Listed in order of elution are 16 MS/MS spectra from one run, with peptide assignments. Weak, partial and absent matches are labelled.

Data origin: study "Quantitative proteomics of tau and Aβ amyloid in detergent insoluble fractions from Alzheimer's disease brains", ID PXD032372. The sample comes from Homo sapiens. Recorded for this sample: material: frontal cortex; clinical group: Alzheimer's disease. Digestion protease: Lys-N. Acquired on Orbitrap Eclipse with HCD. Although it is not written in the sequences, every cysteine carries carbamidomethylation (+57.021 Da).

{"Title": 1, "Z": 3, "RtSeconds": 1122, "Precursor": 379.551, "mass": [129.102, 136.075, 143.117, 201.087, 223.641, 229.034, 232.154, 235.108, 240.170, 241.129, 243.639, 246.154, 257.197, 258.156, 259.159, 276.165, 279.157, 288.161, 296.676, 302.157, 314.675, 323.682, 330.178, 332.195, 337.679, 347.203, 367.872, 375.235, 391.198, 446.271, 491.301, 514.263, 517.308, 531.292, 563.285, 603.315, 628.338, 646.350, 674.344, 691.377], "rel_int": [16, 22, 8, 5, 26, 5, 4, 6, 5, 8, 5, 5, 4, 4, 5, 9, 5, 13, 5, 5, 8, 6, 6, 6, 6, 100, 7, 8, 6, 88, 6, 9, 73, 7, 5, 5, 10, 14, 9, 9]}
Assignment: KKYAEAVTRA, 99%
Intensity explained: 80%
Bond coverage: 6 of 9
Organism: Homo sapiens
Assigned peaks:
- y2+, 246.154
- y3+, 347.203
- y4+, 446.271
- y4++, 223.641
- y5+, 517.308
- y5++, 259.159
- y6+, 646.350
- y6++, 323.682
- b2+, 257.197
- b2++, 129.102
- b4+, 491.301
- b6+, 691.377
- y3-NH3+, 330.178
- y6-H2O+, 628.338
- y6-H2O++, 314.675
- b2-NH3+, 240.170
- b5-NH3+, 603.315
- b5-NH3++, 302.157
- b6-NH3+, 674.344
- b6-NH3++, 337.679
- int AE, 201.087
- int YA, 235.108
- int TR, 258.156
- immonium Y, 136.075

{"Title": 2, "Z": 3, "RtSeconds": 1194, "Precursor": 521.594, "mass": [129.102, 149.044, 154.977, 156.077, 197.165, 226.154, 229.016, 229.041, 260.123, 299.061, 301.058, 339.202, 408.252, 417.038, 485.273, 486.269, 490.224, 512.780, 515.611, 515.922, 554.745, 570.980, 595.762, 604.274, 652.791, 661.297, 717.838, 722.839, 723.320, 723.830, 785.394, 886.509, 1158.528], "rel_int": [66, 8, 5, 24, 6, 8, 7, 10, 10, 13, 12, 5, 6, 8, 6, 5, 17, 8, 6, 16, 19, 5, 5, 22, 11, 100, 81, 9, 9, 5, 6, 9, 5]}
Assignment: KLNVEGTERGSCGR, 90%
Intensity explained: 52%
Bond coverage: 5 of 13
Organism: Homo sapiens
Assigned peaks:
- y9++, 490.224
- y10++, 554.745
- y11++, 604.274
- y12++, 661.297
- y13++, 717.838
- y11-NH3++, 595.762
- y12-NH3++, 652.791
- b3-NH3+, 339.202
- p-NH3+++, 515.922

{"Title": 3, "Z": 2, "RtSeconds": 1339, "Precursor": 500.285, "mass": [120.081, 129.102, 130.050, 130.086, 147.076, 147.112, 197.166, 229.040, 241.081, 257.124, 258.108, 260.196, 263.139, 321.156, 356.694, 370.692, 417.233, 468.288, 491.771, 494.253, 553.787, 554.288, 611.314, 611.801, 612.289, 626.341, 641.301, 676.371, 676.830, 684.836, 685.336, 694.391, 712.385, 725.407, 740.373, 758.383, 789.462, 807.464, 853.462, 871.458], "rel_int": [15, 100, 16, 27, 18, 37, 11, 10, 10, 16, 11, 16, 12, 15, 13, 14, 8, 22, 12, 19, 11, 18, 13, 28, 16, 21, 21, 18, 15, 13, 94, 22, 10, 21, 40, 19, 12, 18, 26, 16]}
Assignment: KIM(+15.99)HDVIK, 99%
Intensity explained: 46%
Bond coverage: 4 of 7
Organism: Homo sapiens
Assigned peaks:
- y1+, 147.112
- y2+, 260.196
- y6+, 758.383
- b5+, 641.301
- b5++, 321.156
- b6+, 740.373
- b6++, 370.692
- b7+, 853.462
- y1-H2O+, 129.102
- y1-NH3+, 130.086
- y7-CH4SO+, 807.464
- b6-CH4SO+, 676.371
- b7-CH4SO+, 789.462
- p-CH4SO++, 468.288
- p-NH3++, 491.771

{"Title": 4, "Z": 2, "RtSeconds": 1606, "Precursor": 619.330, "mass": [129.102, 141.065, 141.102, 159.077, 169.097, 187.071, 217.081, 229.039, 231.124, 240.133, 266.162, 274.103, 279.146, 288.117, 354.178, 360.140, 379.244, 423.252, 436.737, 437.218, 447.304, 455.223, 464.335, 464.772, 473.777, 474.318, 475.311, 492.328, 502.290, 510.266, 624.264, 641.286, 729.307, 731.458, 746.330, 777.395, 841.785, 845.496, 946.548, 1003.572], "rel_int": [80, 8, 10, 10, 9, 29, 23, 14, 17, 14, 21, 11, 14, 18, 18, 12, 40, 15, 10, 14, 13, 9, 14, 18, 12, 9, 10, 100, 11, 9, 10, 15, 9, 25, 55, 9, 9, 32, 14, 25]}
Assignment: KHLIPAANTGES, 99%
Intensity explained: 70%
Bond coverage: 7 of 11
Organism: Homo sapiens
Assigned peaks:
- y8+, 746.330
- b2+, 266.162
- b3+, 379.244
- b4+, 492.328
- b7+, 731.458
- b8+, 845.496
- b8++, 423.252
- b9+, 946.548
- b9++, 473.777
- b10+, 1003.572
- b10++, 502.290
- y2-H2O+, 217.081
- y3-H2O+, 274.103
- y8-NH3+, 729.307
- b4-H2O+, 474.318
- b9-H2O++, 464.772
- a4+, 464.335
- int TG-H2O, 141.065
- int PA-CO, 141.102
- int TG, 159.077
- int PA, 169.097
- int GE, 187.071
- int PAA, 240.133
- int TGE, 288.117
- int PAAN, 354.178
- int PAANT, 455.223

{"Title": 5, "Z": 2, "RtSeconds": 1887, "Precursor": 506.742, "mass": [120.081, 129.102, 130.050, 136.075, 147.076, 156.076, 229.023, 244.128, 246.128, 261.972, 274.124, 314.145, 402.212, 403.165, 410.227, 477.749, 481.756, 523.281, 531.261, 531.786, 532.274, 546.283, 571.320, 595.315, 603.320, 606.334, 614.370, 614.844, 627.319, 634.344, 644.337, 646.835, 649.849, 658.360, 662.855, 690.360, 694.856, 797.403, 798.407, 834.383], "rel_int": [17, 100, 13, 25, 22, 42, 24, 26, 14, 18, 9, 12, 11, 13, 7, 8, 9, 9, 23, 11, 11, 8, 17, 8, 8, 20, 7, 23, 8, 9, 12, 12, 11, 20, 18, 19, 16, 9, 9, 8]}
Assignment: unknown

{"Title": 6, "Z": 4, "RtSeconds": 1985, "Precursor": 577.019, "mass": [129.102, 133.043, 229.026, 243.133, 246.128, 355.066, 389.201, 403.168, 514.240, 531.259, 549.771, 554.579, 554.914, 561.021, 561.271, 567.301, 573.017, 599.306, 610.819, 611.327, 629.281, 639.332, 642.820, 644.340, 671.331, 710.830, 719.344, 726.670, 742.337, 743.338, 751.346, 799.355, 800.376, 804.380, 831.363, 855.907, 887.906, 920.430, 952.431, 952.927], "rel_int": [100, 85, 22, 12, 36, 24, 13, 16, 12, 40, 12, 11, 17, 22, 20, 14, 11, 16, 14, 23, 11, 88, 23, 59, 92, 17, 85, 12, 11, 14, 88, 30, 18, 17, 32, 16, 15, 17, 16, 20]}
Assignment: KCIELCCGSVKEM(+15.99)RERYA, 90%
Intensity explained: 70%
Bond coverage: 8 of 17
Organism: Homo sapiens
Assigned peaks:
- y8++, 549.771
- y9++, 599.306
- y10++, 642.820
- y11++, 671.331
- y12++, 751.346
- y13++, 831.363
- y13+++, 554.579
- y14++, 887.906
- y15++, 952.431
- b4+, 531.259
- b5+, 644.340
- b6+, 804.380
- y10-CH4SO++, 610.819
- y11-CH4SO++, 639.332
- y12-CH4SO++, 719.344
- y12-H2O++, 742.337
- y14-CH4SO++, 855.907
- y15-CH4SO++, 920.430
- b4-NH3+, 514.240
- p-CH4SO++++, 561.021
- int CIE, 403.168
- immonium C(cam), 133.043
- y13+++ isotope, 554.914
- p-CH4SO++++ isotope, 561.271
- y15++ isotope, 952.927

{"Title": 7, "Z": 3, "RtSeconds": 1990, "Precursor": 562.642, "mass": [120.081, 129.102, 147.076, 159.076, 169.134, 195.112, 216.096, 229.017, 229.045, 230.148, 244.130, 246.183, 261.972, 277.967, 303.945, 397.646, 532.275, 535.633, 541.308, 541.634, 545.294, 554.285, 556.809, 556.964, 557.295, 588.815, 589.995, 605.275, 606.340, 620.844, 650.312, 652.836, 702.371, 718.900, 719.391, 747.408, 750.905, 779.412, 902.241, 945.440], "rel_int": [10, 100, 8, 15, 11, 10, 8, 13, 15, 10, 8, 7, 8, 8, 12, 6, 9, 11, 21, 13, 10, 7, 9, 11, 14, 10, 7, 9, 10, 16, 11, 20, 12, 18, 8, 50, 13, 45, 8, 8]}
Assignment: KGPVQLIQQSEM(+15.99)RR, 90%
Intensity explained: 40%
Bond coverage: 6 of 13
Organism: Homo sapiens
Assigned peaks:
- y8++, 532.275
- y9++, 588.815
- y10++, 652.836
- y11++, 702.371
- y12++, 750.905
- y13++, 779.412
- y10-CH4SO++, 620.844
- y12-CH4SO++, 718.900
- b13-H2O++, 747.408
- p-CH4SO+++, 541.308
- p-NH3+++, 556.964
- p-NH3+++ isotope, 557.295

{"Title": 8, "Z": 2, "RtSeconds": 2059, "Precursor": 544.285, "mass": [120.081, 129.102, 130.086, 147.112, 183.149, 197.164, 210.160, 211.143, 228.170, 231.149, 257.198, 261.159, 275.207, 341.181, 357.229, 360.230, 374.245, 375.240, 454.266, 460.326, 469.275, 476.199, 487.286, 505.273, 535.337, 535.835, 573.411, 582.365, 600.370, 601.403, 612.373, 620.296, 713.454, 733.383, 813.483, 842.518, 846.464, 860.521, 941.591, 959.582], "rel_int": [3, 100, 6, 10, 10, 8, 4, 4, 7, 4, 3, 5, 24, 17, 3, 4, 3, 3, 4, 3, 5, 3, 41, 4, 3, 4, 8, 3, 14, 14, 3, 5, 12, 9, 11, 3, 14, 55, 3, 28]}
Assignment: no reliable match
Seems to contain ions of: KVFLLPDKK/2 at m/z 544.35, with y1+ 147.112, b2+ 228.170, y2+ 275.207, b3+ 375.240, y4+ 487.286, y5+ 600.370, b5+ 601.403, y6+ 713.454, b7+ 813.483, y7+ 860.521

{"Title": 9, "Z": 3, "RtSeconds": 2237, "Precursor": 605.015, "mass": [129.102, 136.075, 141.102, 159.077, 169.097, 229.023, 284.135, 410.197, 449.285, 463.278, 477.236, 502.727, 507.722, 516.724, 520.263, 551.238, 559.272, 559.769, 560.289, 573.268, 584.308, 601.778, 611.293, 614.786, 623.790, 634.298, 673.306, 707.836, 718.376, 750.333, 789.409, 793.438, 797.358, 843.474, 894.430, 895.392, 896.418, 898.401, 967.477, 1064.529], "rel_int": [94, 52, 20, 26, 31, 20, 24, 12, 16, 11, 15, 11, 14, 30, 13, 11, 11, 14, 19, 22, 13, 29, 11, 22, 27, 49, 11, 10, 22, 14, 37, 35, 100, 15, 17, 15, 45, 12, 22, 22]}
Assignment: KVVARSGNIVAGIANESK, 90%
Intensity explained: 22%
Bond coverage: 5 of 17
Organism: Homo sapiens
Assigned peaks:
- y4+, 477.236
- y7+, 718.376
- y8+, 789.409
- y16++, 793.438
- b9++, 463.278
- y1-H2O+, 129.102

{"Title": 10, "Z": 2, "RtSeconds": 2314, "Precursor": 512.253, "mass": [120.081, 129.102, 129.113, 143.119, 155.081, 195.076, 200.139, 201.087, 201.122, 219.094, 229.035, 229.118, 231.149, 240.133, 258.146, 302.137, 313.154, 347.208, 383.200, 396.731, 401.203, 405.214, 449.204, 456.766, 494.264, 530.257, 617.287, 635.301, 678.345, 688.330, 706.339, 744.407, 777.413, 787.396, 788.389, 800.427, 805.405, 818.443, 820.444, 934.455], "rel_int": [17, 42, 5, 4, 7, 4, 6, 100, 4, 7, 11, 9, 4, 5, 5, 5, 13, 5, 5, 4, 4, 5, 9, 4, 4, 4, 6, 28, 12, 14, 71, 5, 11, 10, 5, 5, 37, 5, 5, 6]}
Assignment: KEFTEAVEA, 99%
Intensity explained: 72%
Bond coverage: 6 of 8
Organism: Homo sapiens
Assigned peaks:
- y2+, 219.094
- b2+, 258.146
- b3+, 405.214
- b5+, 635.301
- b6+, 706.339
- b7+, 805.405
- b8+, 934.455
- y2-H2O+, 201.087
- b2-H2O+, 240.133
- b5-H2O+, 617.287
- b6-H2O+, 688.330
- b7-H2O+, 787.396
- b7-NH3+, 788.389
- a6+, 678.345
- a7+, 777.413
- int VE-CO, 201.122
- int VE, 229.118
- int TEAV, 401.203
- int FTEA, 449.204
- immonium F, 120.081

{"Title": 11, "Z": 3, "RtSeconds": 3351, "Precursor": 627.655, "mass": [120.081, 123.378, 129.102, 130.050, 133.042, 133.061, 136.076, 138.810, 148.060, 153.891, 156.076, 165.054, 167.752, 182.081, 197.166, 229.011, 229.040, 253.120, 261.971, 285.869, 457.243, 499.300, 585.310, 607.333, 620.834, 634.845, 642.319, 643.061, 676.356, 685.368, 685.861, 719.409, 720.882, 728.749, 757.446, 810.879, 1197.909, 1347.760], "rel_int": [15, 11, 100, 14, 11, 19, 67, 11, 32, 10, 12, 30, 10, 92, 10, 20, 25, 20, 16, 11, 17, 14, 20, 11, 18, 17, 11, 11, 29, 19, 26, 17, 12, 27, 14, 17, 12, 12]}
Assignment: KQNIAKGWQDVTATSAY, 90%
Intensity explained: 35%
Bond coverage: 6 of 16
Organism: Homo sapiens
Assigned peaks:
- y1+, 182.081
- y2+, 253.120
- b10++, 585.310
- b11++, 634.845
- b12++, 685.368
- b13++, 720.882
- b2-H2O++, 120.081
- b12-H2O++, 676.356
- immonium Y, 136.076

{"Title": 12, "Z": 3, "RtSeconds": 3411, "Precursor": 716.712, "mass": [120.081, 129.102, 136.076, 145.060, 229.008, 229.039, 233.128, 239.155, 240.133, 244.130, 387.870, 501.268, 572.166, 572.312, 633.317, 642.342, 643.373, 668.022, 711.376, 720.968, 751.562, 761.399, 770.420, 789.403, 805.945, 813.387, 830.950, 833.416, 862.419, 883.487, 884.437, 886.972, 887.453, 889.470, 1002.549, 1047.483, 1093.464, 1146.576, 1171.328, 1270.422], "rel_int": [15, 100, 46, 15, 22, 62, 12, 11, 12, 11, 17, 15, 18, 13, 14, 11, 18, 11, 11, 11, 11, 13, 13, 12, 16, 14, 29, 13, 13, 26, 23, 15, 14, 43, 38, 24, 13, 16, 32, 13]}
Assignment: KETEPVEAYVIQKEREVT, 90%
Intensity explained: 34%
Bond coverage: 7 of 17
Organism: Homo sapiens
Assigned peaks:
- y5+, 633.317
- y7+, 889.470
- y8+, 1002.549
- y14++, 830.950
- b7+, 813.387
- b8+, 884.437
- b9+, 1047.483
- b10+, 1146.576
- y4-NH3++, 244.130
- y15-NH3++, 886.972
- b2-H2O+, 240.133
- immonium Y, 136.076

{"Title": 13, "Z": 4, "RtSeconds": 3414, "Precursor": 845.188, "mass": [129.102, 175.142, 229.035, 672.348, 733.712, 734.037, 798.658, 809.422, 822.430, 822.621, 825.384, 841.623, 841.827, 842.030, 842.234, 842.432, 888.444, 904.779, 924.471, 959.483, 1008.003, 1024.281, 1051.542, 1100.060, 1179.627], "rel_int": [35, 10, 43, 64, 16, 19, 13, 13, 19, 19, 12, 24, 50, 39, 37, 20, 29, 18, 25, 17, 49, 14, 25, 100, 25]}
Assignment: KVPSALAPASQEPSPAASAEADGKLIQDSRRET, 60% or something else, 40%
Assigned peaks:
- y14++, 809.422
- y16++, 888.444
- y18++, 959.483
- y19++, 1008.003
- y19+++, 672.348
- y20++, 1051.542
- y21++, 1100.060
- y21+++, 733.712
- b12+, 1179.627

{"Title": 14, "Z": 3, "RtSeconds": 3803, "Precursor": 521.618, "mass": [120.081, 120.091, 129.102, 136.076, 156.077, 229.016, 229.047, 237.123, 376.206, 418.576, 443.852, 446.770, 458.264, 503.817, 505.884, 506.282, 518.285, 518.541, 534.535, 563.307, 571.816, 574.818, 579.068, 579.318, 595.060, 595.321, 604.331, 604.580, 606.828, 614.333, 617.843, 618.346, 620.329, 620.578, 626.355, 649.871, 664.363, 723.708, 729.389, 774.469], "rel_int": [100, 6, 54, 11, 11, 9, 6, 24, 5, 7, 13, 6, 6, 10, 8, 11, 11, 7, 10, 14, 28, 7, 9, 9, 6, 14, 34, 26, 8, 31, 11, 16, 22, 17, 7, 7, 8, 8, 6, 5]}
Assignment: KSAPELKTGISDVFA, 60% or something else, 40%
Assigned peaks:
- y2+, 237.123
- b6+, 626.355
- b12++, 614.333
- immonium F, 120.081

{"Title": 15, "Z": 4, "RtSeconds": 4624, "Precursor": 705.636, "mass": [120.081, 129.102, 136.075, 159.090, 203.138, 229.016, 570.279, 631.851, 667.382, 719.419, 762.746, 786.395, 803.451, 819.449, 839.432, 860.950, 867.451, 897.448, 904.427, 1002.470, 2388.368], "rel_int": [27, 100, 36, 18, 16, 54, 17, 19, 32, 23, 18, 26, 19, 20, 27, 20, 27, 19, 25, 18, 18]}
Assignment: unidentified

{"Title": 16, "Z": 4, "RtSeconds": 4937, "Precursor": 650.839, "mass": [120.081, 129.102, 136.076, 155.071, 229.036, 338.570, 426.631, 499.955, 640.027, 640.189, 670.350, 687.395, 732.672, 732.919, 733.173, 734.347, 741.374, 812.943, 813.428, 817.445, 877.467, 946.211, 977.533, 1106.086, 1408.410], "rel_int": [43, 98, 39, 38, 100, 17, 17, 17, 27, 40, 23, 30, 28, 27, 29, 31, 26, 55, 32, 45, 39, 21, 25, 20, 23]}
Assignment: KNFSGAELEGLVRAAQSTAMNRHI, 90%
Intensity explained: 27%
Bond coverage: 6 of 23
Organism: Homo sapiens
Assigned peaks:
- y5+, 670.350
- y6+, 741.374
- y15++, 812.943
- y16++, 877.467
- y21++, 1106.086
- b7+, 734.347
- immonium F, 120.081